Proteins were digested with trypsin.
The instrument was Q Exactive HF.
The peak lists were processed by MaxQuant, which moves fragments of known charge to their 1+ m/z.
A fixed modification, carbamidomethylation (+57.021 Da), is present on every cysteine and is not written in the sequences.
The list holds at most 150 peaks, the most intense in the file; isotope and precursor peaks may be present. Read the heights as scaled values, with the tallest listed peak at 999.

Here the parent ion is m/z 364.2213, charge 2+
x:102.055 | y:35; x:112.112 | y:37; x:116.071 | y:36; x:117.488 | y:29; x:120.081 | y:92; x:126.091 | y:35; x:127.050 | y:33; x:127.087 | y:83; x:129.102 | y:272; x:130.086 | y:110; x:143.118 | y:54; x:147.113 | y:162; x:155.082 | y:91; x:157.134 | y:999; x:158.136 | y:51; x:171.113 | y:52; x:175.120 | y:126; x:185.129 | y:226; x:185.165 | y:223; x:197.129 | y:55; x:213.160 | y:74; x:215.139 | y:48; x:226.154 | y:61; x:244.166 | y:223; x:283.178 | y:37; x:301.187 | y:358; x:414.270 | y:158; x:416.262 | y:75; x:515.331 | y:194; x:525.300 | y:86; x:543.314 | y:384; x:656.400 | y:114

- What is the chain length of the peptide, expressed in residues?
  Its length is 7 residues.

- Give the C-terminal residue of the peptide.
  It is lysine (K).

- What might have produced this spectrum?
  ALELGPK - confident

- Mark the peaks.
  y1: 147.113
y2: 244.166
y3: 301.187
y4: 414.270
y5: 543.314
y6: 656.400
b2: 185.129
y1-H2O: 129.102
y1-NH3: 130.086
y2-H2O: 226.154
y3-H2O: 283.178
y5-H2O: 525.300
a2: 157.134
int GP-CO: 127.087
int LG-CO: 143.118
int GP: 155.082
int LG: 171.113
imm E: 102.055
a2 13C: 158.136

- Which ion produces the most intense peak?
  The ion a2 accounts for m/z 157.134: the first 2 residues (AL), charge 1+, minus CO.

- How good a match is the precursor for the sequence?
  Taking 364.2211 as the calculated m/z, the error equals +0.6 ppm.

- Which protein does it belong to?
  LysR family transcriptional regulator (phcA, Q0K702), residues 64 to 70.